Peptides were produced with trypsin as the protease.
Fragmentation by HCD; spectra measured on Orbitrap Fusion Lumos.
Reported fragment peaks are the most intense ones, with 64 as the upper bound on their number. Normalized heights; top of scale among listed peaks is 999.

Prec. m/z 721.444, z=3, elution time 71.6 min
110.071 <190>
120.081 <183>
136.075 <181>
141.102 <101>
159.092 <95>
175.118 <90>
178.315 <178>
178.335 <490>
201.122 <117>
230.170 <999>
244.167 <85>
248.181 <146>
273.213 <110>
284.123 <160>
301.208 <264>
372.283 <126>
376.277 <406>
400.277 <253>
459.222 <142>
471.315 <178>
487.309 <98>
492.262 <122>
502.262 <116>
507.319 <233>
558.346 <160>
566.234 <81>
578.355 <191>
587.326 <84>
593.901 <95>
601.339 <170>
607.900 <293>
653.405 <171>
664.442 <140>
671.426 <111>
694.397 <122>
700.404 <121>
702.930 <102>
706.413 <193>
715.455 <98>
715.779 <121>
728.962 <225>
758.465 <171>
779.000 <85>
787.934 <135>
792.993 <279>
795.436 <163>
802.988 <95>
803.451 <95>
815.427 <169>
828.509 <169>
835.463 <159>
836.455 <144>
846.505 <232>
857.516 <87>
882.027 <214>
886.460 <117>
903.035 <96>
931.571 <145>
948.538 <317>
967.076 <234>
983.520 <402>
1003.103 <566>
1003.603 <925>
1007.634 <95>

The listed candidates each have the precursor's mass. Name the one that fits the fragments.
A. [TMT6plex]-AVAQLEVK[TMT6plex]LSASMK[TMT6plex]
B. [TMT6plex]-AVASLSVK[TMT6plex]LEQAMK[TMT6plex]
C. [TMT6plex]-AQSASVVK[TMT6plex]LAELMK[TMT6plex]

Answer: B
Totals of matched b and y ions: 9 for A, 23 for B and 6 for C.

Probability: 99%
Assignments:
mz,ion
230.170,whole tag
376.277,y1
948.538,y6
607.900,b8++
792.993,b11++
301.208,b1
400.277,b2
507.319,y2
846.505,y11++
728.962,b10++
882.027,y12++
706.413,y4
578.355,y3
471.315,b3
758.465,b6
653.405,y7++
828.509,b12++
558.346,b4
835.463,y5
931.571,y13++
664.442,b9++
372.283,a2
715.779,precursor-NH3+++
201.122,SL internal
671.426,b5
273.213,a1
702.930,y8++
715.455,precursor-H2O+++
802.988,y10++